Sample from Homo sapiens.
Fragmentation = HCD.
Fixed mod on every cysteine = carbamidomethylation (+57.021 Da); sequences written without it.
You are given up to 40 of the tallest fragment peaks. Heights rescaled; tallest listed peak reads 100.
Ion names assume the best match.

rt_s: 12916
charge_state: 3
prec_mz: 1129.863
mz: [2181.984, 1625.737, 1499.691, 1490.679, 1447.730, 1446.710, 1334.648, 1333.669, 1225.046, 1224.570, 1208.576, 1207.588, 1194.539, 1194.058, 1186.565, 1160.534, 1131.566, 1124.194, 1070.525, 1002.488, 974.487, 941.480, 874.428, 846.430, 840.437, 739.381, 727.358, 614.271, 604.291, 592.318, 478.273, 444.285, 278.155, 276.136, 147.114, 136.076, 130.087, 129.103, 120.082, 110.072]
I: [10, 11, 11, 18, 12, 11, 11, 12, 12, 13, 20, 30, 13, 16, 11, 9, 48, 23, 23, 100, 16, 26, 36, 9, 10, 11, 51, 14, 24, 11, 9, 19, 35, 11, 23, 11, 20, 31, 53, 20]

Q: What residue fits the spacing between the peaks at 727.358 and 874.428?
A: Observed 147.070, residue mass 147.068, matched to phenylalanine (F).

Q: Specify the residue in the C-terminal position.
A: Lysine [K].

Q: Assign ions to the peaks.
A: y1 +K at 147.11; y2 +M at 278.16; y4 +SI at 478.27; y5 +N at 592.32; y6 +F at 739.38; y7 +T at 840.44; y8 +T at 941.48; y9 +E at 1070.53; y10 +H at 1207.59; y10++ at 604.29; b5 at 614.27; b6 +L at 727.36; b7 +F at 874.43; b8 +Q at 1002.49; b10 +PS at 1186.57; b12 +FL at 1446.71; y1-H2O at 129.10; y1-NH3 at 130.09; b26-NH3++ at 1490.68; a7 at 846.43; a8 at 974.49; precursor-NH3+++ at 1124.19; int. FQ at 276.14; Imm-H at 110.07; Imm-F at 120.08

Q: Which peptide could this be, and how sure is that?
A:
1. RCPEALFQPSFLGMESCGIHETTFNSIMK: near certain

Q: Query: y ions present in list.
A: y1, y2, y4, y5, y6, y7, y8, y9 and y10.